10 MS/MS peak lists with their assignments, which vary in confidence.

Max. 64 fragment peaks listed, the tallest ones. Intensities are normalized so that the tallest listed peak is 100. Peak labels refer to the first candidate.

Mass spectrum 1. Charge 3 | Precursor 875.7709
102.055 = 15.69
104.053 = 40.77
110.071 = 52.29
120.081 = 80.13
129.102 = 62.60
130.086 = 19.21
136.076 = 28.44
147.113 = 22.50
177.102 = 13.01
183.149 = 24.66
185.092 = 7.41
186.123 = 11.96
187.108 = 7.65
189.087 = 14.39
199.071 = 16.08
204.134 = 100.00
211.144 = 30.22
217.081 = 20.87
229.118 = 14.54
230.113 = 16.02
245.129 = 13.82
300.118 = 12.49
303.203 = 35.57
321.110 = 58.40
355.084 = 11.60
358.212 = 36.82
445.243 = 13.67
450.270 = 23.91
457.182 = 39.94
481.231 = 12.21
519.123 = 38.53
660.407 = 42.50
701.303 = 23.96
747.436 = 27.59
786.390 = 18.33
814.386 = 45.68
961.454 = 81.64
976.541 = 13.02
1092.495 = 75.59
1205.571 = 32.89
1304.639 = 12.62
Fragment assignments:
- 147.113: y1
- 204.134: y2
- 303.203: y3
- 450.270: y4
- 660.407: y6
- 747.436: y7
- 976.541: y9
- 457.182: b3
- 701.303: b5
- 814.386: b6
- 961.454: b7
- 481.231: b7++
- 1092.495: b8
- 1205.571: b9
- 1304.639: b10
- 129.102: y1-H2O
- 130.086: y1-NH3
- 186.123: y2-H2O
- 187.108: y2-NH3
- 177.102: a1
- 786.390: a6
- 183.149: internal PL-CO
- 185.092: internal SP
- 189.087: internal ES-CO
- 199.071: internal ES-H2O
- 211.144: internal PL
- 217.081: internal ES
- 229.118: internal VE
- 230.113: internal TQ
- 245.129: internal PF
- 358.212: internal PFI
- 445.243: internal SPLF
- 102.055: Imm-E
- 104.053: Imm-M
- 110.071: Imm-H
- 120.081: Imm-F
Likeliest peptide: [Carbamidomethyl]-FDHPFIFMIVESETQSPLFVGK
Estimated probability: 0.55
Other possibilities: FDH[Carbamidomethyl]PFIFMIVESETQSPLFVGK (0.15)
The peaks do not settle the modification site.

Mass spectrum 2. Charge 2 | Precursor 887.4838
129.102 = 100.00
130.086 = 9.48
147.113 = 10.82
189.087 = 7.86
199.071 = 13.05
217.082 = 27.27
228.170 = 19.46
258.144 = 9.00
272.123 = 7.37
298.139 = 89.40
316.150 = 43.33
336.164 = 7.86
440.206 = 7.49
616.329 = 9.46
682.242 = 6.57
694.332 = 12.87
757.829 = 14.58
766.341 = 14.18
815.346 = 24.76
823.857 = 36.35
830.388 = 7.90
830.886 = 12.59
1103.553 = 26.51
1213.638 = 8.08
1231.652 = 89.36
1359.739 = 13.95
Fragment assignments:
- 147.113: y1
- 298.139: y2
- 694.332: y6
- 1231.652: y11
- 616.329: y11++
- 1359.739: y12
- 217.082: b2
- 316.150: b3
- 129.102: y1-H2O
- 130.086: y1-NH3
- 1213.638: y11-H2O
- 199.071: b2-H2O
- 189.087: a2
- 228.170: internal VK
Likeliest peptide: DTVVKPVIVEPEGIEK + a sodium ion in place of a proton (+21.982 Da) (site open)
Estimated probability: 0.40
Other possibilities: nothing close

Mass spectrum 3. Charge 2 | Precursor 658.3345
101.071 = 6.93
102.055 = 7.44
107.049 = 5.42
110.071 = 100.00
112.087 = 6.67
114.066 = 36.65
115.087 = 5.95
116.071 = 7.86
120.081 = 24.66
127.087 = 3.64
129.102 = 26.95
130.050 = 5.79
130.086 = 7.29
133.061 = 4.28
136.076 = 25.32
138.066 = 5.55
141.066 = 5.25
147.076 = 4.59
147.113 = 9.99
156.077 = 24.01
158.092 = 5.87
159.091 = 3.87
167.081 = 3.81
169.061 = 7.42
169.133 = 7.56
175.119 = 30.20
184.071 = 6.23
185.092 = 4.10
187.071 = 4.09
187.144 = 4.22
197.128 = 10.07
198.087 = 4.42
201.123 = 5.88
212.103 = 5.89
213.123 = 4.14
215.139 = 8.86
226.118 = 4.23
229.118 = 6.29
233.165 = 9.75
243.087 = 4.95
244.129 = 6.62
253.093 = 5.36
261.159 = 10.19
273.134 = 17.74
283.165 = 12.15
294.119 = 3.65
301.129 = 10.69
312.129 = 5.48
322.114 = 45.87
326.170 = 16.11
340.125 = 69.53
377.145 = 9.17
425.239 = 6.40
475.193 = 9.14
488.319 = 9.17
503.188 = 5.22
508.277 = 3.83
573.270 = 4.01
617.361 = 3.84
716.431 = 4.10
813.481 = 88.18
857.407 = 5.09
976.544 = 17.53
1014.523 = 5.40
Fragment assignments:
- 175.119: y1
- 488.319: y4
- 617.361: y5
- 716.431: y6
- 813.481: y7
- 976.544: y8
- 340.125: b3
- 503.188: b4
- 158.092: y1-NH3
- 322.114: b3-H2O
- 312.129: a3
- 475.193: a4
- 169.133: internal PV-CO
- 187.144: internal TL-CO
- 197.128: internal PV
- 201.123: internal VT
- 215.139: internal TL
- 229.118: internal VE
- 253.093: internal DH
- 273.134: internal HY-CO
- 301.129: internal HY
- 326.170: internal PVE
- 425.239: internal PVEV
- 102.055: Imm-E
- 110.071: Imm-H
- 112.087: Imm-R-NH3
- 136.076: Imm-Y
Likeliest peptide: SDHYPVEVTLR
Estimated probability: 0.99
Other possibilities: nothing close
Modifications: none
Theoretical neutral mass: 1314.6568 Da
Explained intensity: 63%
Specificity: one end was not made by the enzyme
Residues whose order the peaks leave open: S1-H3, V8-L10

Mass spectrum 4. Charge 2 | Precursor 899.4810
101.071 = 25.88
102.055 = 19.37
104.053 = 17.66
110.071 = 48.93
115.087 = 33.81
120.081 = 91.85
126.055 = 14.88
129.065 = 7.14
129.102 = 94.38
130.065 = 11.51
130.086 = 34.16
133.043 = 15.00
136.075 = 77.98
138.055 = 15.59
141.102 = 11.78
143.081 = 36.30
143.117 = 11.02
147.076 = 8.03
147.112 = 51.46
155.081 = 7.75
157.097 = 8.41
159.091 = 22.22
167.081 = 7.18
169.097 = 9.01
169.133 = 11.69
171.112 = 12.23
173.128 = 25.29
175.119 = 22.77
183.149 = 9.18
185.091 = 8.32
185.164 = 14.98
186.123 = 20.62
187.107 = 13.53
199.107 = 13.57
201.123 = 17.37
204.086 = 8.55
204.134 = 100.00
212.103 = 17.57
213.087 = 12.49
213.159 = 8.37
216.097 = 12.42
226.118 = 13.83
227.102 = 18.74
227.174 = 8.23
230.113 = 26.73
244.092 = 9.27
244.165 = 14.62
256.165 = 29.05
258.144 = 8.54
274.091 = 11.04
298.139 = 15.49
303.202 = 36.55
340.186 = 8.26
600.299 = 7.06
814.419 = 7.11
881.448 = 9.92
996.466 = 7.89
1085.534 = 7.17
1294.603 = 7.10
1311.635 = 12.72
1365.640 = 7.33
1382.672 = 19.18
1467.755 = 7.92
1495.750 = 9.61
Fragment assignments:
- 147.112: y1
- 204.134: y2
- 303.202: y3
- 143.081: b1
- 256.165: b2
- 814.419: b7
- 1085.534: b10
- 1311.635: b12
- 1382.672: b13
- 1495.750: b14
- 129.102: y1-H2O
- 130.086: y1-NH3
- 186.123: y2-H2O
- 187.107: y2-NH3
- 1294.603: b12-NH3
- 1365.640: b13-NH3
- 115.087: a1
- 1467.755: a14
- 298.139: internal PEA
- 102.055: Imm-E
- 104.053: Imm-M
Likeliest peptide: [Carbamyl]-VLMDGVRPSSPEALVGK
Estimated probability: 0.85
Other possibilities: nothing close
Modifications: carbamylation on the N-terminus
Theoretical neutral mass: 1796.9455 Da
Explained intensity: 44%
Residues whose order the peaks leave open: M3-R7, P8-S10, P11-E12

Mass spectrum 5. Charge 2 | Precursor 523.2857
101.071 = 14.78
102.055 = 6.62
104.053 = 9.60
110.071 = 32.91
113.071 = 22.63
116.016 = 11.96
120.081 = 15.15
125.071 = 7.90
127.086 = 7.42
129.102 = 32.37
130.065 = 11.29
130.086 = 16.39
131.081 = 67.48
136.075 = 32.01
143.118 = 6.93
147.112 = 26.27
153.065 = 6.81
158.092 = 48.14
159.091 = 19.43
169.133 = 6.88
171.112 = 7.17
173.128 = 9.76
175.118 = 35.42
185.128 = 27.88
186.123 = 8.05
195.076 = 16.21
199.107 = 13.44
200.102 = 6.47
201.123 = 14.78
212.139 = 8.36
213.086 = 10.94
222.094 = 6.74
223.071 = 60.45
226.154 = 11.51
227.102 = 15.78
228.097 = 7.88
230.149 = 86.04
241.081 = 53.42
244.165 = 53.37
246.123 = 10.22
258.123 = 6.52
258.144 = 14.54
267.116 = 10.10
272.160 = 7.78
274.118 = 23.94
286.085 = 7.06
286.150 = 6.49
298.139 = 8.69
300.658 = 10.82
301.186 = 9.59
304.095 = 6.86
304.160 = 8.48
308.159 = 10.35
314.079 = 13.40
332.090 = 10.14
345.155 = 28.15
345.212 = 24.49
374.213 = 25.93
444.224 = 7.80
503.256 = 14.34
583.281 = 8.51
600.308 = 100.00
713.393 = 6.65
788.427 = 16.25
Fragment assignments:
- 147.112: y1
- 244.165: y2
- 345.212: y3
- 788.427: y7
- 258.144: b2
- 129.102: y1-H2O
- 130.086: y1-NH3
- 226.154: y2-H2O
- 131.081: a1
- 230.149: a2
- 272.160: internal AVT
- 345.155: internal SWA
- 444.224: internal VSWA
- 159.091: Imm-W
Likeliest peptide: [Carbamidomethyl]-TVSWAVTPK
Estimated probability: 0.45
Other possibilities: nothing close

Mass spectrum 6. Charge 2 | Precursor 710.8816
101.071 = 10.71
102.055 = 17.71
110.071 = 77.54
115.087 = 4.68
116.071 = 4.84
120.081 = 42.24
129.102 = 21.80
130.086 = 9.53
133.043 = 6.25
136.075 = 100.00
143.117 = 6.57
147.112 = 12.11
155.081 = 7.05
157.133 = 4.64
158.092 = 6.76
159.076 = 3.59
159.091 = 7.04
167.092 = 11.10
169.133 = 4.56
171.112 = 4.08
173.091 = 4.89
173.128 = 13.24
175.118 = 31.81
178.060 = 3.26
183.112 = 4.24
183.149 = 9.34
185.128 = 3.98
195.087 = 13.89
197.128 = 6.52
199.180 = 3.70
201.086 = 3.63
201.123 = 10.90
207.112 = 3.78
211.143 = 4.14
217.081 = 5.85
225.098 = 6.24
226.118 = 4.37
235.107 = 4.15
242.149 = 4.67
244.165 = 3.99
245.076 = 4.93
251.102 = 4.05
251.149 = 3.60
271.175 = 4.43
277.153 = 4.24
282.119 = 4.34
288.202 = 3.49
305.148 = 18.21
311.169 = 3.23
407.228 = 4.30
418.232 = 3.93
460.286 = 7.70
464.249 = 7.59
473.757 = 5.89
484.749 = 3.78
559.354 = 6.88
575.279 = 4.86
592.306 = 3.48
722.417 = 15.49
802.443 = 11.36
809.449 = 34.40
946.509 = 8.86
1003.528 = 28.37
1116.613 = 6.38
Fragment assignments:
- 175.118: y1
- 288.202: y2
- 460.286: y4
- 559.354: y5
- 722.417: y6
- 809.449: y7
- 946.509: y8
- 473.757: y8++
- 1003.528: y9
- 1116.613: y10
- 305.148: b2
- 418.232: b3
- 158.092: y1-NH3
- 271.175: y2-NH3
- 277.153: a2
- 143.117: internal LG-CO
- 155.081: internal TA-H2O
- 157.133: internal AI-CO
- 167.092: internal GH-CO
- 171.112: internal LG
- 173.091: internal TA
- 173.128: internal VT-CO
- 183.112: internal VT-H2O
- 185.128: internal AI
- 195.087: internal GH
- 201.123: internal VT
- 225.098: internal HS
- 251.102: internal SY
- 282.119: internal GHS
- 110.071: Imm-H
- 136.075: Imm-Y
Likeliest peptide: [Formyl]-LYLGHSYVTAIR
Estimated probability: 0.90
Other possibilities: nothing close
Modifications: formylation on the N-terminus
Theoretical neutral mass: 1419.7510 Da
Explained intensity: 65%
Residues whose order the peaks leave open: L1-Y2, T9-A10

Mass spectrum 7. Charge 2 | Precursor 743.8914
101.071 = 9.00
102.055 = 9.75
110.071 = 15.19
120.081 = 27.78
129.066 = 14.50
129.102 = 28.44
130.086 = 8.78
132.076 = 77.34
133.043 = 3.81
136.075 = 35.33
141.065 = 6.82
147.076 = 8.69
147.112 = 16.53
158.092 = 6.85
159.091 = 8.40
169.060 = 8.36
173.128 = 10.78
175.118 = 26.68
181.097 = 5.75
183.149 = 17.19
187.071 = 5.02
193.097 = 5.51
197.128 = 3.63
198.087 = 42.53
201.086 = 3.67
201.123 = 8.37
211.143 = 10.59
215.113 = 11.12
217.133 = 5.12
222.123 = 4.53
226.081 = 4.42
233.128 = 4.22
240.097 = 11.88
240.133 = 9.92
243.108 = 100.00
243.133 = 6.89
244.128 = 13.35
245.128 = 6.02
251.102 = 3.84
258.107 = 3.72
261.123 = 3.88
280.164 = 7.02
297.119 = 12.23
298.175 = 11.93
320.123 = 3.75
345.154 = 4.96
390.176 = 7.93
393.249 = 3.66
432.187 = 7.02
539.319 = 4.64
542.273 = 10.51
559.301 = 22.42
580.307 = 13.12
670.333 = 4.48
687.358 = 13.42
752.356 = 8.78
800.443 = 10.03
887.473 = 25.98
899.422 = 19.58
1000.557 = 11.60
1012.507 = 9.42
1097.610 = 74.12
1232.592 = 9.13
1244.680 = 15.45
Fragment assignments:
- 175.118: y1
- 559.301: y5
- 887.473: y8
- 1000.557: y9
- 1097.610: y10
- 1244.680: y11
- 243.108: b2
- 390.176: b3
- 158.092: y1-NH3
- 542.273: y5-NH3
- 670.333: y6-NH3
- 226.081: b2-NH3
- 215.113: a2
- 173.128: internal LS-CO
- 183.149: internal PL-CO
- 201.123: internal LS
- 211.143: internal PL
- 217.133: internal FP-CO
- 245.128: internal FP
- 280.164: internal PLS-H2O
- 298.175: internal PLS
- 539.319: internal PLSIQ
- 101.071: Imm-Q
- 120.081: Imm-F
Likeliest peptide: [Carbamidomethyl]-GQFPLSIQPMGVR
Estimated probability: 0.65
Other possibilities: nothing close

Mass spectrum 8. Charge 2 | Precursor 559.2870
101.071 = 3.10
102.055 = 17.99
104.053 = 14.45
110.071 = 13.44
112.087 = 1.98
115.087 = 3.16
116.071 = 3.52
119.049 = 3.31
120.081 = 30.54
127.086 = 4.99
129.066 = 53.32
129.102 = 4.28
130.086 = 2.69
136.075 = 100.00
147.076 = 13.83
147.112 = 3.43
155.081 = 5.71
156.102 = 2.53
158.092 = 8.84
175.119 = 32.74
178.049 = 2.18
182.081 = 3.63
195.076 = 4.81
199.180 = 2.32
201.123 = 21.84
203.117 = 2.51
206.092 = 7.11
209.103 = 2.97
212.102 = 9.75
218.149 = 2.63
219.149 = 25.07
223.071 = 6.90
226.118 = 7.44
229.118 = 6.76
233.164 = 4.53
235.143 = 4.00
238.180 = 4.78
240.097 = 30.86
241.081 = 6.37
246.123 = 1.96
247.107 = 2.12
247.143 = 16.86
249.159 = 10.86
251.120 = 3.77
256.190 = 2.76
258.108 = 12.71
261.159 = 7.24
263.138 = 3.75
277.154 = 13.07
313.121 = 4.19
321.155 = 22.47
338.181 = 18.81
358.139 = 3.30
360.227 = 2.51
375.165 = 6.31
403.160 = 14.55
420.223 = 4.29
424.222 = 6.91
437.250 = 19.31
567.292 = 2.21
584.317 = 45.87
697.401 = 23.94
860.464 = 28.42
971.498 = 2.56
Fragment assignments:
- 175.119: y1
- 338.181: y2
- 437.250: y3
- 584.317: y4
- 697.401: y5
- 860.464: y6
- 258.108: b2
- 158.092: y1-NH3
- 321.155: y2-NH3
- 420.223: y3-NH3
- 567.292: y4-NH3
- 971.498: y7-NH3
- 240.097: b2-H2O
- 241.081: b2-NH3
- 403.160: b3-H2O
- 102.055: a1
- 219.149: internal FV-CO
- 233.164: internal LF-CO
- 235.143: internal VY-CO
- 247.143: internal FV
- 249.159: internal YL-CO
- 261.159: internal LF
- 263.138: internal VY
- 277.154: internal YL
- 360.227: internal LFV
- 424.222: internal YLF
- 101.071: Imm-Q
- 112.087: Imm-R-NH3
- 120.081: Imm-F
- 136.075: Imm-Y
Likeliest peptide: EQYLFVYR
Estimated probability: 0.99
Other possibilities: nothing close
Modifications: none
Theoretical neutral mass: 1116.5604 Da
Explained intensity: 69%
Residues whose order the peaks leave open: E1-Q2

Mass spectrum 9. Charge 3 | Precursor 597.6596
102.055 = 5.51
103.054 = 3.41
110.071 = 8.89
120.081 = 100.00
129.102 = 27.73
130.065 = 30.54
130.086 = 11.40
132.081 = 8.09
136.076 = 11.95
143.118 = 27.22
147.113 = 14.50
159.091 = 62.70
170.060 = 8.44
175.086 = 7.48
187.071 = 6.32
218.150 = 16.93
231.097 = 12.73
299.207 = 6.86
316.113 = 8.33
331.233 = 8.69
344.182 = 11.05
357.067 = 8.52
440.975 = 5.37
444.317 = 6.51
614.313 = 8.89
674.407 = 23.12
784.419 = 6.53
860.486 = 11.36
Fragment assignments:
- 147.113: y1
- 218.150: y2
- 331.233: y3
- 444.317: y4
- 674.407: y6
- 860.486: y7
- 299.207: b2
- 614.313: b5
- 784.419: b7
- 129.102: y1-H2O
- 130.086: y1-NH3
- 143.118: a1
- 187.071: internal GE
- 231.097: internal TE
- 316.113: internal GEE
- 344.182: internal TEL
- 102.055: Imm-E
- 120.081: Imm-F
- 159.091: Imm-W
Likeliest peptide: [Carbamidomethyl]-LKGEEVAFWTELLAK
Estimated probability: 0.60
Other possibilities: LK[Carbamidomethyl]GEEVAFWTELLAK (0.10)
The peaks do not settle the modification site.

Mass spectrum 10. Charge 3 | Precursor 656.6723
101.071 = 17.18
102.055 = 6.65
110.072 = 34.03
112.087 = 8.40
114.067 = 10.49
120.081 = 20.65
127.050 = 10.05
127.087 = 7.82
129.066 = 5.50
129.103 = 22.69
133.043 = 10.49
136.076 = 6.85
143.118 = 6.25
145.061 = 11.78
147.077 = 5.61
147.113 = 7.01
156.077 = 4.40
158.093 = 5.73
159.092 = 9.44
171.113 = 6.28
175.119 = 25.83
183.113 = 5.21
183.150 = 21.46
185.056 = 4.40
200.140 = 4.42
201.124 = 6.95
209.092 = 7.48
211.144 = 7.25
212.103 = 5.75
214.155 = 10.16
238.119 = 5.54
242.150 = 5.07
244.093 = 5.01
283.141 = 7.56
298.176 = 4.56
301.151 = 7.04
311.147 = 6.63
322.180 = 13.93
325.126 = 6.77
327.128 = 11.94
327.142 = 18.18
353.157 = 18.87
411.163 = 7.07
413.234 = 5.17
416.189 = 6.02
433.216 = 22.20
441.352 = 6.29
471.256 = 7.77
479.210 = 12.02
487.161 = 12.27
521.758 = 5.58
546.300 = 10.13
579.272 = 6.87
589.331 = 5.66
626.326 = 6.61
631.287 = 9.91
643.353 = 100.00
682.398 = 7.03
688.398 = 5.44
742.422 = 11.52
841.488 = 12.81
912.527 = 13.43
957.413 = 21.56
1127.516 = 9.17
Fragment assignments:
- 175.119: y1
- 433.216: y4
- 546.300: y5
- 643.353: y6
- 322.180: y6++
- 742.422: y7
- 841.488: y8
- 912.527: y9
- 301.151: b2
- 471.256: b4
- 631.287: b5
- 957.413: b8
- 479.210: b8++
- 1127.516: b10
- 158.093: y1-NH3
- 416.189: y4-NH3
- 626.326: y6-NH3
- 283.141: b2-H2O
- 145.061: a1
- 143.118: internal GI-CO
- 171.113: internal GI
- 183.113: internal IS-H2O
- 183.150: internal PI-CO
- 201.124: internal IS
- 211.144: internal PI
- 212.103: internal PN
- 298.176: internal PIS
- 327.128: internal PND
- 487.161: internal C[Carbamidomethyl]PND
- 112.087: Imm-R-NH3
- 133.043: Imm-C(cam)
Likeliest peptide: [Carbamidomethyl]-DKGIC[Carbamidomethyl]PNDVAVVPISGNR
Estimated probability: 0.65
Other possibilities: nothing close

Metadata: Derived from Rattus norvegicus. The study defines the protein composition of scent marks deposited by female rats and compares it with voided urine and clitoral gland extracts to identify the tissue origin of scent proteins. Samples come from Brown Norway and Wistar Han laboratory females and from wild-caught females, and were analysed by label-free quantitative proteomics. Protease used: trypsin.